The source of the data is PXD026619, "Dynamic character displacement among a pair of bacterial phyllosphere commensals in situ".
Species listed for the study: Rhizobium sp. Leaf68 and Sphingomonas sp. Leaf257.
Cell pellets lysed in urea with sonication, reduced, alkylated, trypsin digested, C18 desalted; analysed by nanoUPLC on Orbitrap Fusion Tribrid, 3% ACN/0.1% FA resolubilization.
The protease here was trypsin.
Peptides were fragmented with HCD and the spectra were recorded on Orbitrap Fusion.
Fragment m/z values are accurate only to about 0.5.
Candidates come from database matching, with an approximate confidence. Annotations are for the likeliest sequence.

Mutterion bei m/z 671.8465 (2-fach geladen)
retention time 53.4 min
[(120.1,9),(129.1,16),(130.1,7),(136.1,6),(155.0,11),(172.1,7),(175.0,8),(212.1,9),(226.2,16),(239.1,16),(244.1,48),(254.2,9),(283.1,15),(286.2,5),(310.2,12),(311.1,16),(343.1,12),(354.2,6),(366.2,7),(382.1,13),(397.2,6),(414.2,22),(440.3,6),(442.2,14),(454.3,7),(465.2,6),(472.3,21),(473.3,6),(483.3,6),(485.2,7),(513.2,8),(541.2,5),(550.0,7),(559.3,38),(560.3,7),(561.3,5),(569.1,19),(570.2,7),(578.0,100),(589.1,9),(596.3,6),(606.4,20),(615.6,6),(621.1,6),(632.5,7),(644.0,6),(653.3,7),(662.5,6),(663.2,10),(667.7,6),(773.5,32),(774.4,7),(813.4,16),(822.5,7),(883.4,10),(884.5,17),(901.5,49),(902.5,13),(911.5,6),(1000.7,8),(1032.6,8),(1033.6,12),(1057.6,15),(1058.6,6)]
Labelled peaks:
244.1 y2 +PK
472.3 y4 +PM
559.3 y5 +S
773.5 y7 +TI
901.5 y8 +Q
1000.7 y9 +V
1057.6 y10 +G
578.0 y11^2+ +P
606.4 y12^2+ +G
286.2 b3 +MGP
343.1 b4 +G
442.2 b5 +V
570.2 b6 +Q
129.1 y1-H2O
226.2 y2-H2O
454.3 y4-H2O
541.2 y5-H2O
883.4 y8-H2O
884.5 y8-NH3
653.3 b7-H2O
414.2 a5
473.3 y4 isotope
560.3 y5 isotope
774.4 y7 isotope
902.5 y8 isotope
1058.6 y10 isotope
Candidates:
#1 MGPGVQTISPMPK | 99%
Mods: none
Elemental formula: C58H99N15O17S2
Calculated mass: 1341.6785 Da
Mass error: -0.0 ppm
Intensity explained: 61%
Bond coverage: 9 of 12
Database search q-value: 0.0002
Observed mass: 1341.678 Da